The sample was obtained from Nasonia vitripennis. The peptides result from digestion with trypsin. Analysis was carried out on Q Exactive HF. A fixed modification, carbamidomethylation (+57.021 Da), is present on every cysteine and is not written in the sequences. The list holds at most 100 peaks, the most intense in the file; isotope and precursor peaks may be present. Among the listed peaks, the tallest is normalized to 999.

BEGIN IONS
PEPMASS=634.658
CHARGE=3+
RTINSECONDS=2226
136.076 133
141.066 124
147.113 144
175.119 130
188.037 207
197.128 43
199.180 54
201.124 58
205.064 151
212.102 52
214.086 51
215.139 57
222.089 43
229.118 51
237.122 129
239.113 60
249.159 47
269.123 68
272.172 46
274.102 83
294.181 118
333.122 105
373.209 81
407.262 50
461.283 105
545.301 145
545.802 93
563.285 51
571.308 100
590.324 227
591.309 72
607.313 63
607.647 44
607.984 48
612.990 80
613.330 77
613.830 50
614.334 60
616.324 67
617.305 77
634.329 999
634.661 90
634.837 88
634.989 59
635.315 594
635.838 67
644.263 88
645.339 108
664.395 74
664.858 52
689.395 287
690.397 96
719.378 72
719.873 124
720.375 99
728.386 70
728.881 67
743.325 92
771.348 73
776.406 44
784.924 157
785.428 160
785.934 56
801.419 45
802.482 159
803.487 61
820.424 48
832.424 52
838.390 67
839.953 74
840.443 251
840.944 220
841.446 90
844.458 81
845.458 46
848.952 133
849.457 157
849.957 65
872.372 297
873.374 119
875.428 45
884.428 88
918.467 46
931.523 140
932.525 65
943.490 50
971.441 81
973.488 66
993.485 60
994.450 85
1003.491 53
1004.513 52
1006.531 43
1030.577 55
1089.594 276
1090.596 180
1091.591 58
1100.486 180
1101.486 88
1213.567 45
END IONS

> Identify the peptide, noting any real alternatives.
GERGDEVEVEIVETGKR
Estimated confidence: 99%

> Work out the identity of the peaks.
175.12 (y1), 461.28 (y4), 571.31 (y10-H2O++), 590.32 (y5), 644.26 (b6), 689.40 (y6), 690.40 (y6 M+1), 743.33 (b7), 802.48 (y7), 803.49 (y7 M+1), 872.37 (b8), 873.37 (b8 M+1), 931.52 (y8), 932.53 (y8 M+1), 971.44 (b9), 1030.58 (y9), 1100.49 (b10), 1101.49 (b10 M+1), 1213.57 (b11)

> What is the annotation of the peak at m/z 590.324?
What appears at m/z 590.324 is y5, namely the last 5 residues (ETGKR), charge 1+.

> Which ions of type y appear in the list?
y1, y4, y5, y6, y7, y8 and y9.

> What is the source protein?
Myosin heavy chain, non-muscle (A0A7M7PWB7), residues 56 to 72 (not unique: other genes encoding it, 3).